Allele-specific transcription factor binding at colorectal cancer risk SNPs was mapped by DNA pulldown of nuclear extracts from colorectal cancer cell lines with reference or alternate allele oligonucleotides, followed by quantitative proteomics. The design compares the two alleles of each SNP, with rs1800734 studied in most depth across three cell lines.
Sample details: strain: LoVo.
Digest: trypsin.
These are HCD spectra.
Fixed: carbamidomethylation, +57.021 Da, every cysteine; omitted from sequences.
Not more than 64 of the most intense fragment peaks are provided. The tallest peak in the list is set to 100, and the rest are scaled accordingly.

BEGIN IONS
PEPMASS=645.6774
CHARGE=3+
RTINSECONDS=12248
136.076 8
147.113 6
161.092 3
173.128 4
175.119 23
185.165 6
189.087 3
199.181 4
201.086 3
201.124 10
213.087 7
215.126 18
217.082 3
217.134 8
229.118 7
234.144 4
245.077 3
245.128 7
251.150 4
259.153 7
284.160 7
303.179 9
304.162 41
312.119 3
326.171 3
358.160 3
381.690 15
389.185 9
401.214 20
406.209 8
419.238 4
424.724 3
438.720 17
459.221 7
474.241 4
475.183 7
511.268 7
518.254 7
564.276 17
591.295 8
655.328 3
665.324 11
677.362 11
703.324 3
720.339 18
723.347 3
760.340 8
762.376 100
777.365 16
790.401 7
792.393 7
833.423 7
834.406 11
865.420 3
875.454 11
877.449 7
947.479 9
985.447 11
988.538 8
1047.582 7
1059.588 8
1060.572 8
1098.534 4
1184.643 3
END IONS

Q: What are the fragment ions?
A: 175.119 -> y1 +R | 304.162 -> y2 +E | 518.254 -> y4 +VD | 665.324 -> y5 +F | 762.376 -> y6 +P | 381.690 -> y6 2+ | 875.454 -> y7 +L | 988.538 -> y8 +L | 1059.588 -> y9 +A | 406.209 -> b3 +(+43.01)-KYA | 720.339 -> b5 +WQ | 777.365 -> b6 +G | 389.185 -> b6 2+ | 438.720 -> b7 2+ +V | 947.479 -> b8 +A | 474.241 -> b8 2+ | 1060.572 -> b9 +L | 703.324 -> b5-NH3 | 760.340 -> b6-NH3 | 217.082 -> internal DE-CO | 217.134 -> internal PF-CO | 245.077 -> internal DE | 245.128 -> internal PF | 459.221 -> internal PFVD | 136.076 -> Y immonium

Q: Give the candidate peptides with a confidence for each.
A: (+43.01)-KYAWQGVALLPFVDER (confident)